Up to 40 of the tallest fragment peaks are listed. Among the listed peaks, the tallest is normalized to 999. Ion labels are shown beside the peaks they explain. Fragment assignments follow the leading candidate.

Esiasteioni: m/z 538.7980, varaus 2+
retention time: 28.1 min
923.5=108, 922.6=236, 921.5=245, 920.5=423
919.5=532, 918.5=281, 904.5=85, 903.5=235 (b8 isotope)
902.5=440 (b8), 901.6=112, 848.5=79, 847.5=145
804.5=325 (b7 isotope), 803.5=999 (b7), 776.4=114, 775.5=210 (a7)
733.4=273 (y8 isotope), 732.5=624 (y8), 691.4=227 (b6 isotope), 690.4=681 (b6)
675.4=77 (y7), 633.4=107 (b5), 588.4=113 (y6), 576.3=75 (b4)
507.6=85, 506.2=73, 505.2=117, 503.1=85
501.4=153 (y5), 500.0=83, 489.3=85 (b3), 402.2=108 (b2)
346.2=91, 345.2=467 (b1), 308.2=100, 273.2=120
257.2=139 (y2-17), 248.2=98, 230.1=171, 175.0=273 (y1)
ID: (+229.16)-DGSSGGIVR
Conf.: almost certain, 99%
Mods: a TMT 6/10/11-plex tag on the N-terminus; Precursor error: -1.0 ppm; Explained intensity: 62%; Cleavages seen: 8 of 8; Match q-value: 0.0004; Observed mass: 1075.581 Da; Order taken from the database: none

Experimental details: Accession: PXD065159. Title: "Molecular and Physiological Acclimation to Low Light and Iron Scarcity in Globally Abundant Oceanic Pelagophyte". The sample material stems from Pelagomonas calceolata. The sample: strain: CCMP1756; material: cells; medium: Aquil synthetic seawater; mixed conditions: iron replete, deplete and resupply at high and low light, day and night, plus pooled reference; fraction: 9. Digestion of the proteins employed trypsin. Acquisition: CID on LTQ Orbitrap Velos. Fragment masses are of low resolution, good to about 0.5 m/z.